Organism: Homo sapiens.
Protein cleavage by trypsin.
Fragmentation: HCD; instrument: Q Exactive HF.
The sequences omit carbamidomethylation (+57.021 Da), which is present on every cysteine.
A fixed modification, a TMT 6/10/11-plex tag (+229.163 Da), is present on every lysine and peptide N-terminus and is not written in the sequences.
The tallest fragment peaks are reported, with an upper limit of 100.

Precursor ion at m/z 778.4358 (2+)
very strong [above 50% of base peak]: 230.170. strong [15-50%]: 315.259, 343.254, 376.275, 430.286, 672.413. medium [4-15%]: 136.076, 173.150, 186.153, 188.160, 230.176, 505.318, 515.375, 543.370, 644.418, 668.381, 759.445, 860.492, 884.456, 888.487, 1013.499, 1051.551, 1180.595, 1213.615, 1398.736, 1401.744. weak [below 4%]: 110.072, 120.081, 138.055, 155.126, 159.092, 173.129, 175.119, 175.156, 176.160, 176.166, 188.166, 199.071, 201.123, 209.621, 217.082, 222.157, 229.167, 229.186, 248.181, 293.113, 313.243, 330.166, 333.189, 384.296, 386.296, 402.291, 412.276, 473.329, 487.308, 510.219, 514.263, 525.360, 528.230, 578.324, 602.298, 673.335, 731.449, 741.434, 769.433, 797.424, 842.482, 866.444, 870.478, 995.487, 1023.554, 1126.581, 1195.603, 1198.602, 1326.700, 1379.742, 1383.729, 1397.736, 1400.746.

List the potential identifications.
1) ISLESEYEK 0.99

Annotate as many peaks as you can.
230.170 whole tag
376.275 y1
430.286 b2
343.254 b1
315.259 a1
672.413 b4
888.487 b6
884.456 y5
668.381 y3
1213.615 y8
505.318 y2
543.370 b3
759.445 b5
860.492 a6
1013.499 y6
515.375 a3
136.076 Imm-Y
1051.551 b7
644.418 a4
1180.595 b8
1126.581 y7
412.276 b2-H2O
402.291 a2
797.424 y4
525.360 b3-H2O
870.478 b6-H2O
201.123 SL internal
731.449 a5
1023.554 a7
173.129 SL-CO internal
217.082 ES internal
995.487 y6-H2O
330.166 SLE internal
1195.603 y8-H2O
741.434 b5-H2O
293.113 EY internal
769.433 parent-H2O++
199.071 ES-H2O internal
487.308 y2-H2O
866.444 y5-H2O

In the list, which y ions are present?
y1, y2, y3, y4, y5, y6, y7 and y8.

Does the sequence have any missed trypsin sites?
The peptide contains none.

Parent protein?
Cytochrome c oxidase assembly protein COX16 homolog, mitochondrial (COX16, Q9P0S2), residues 61 to 69.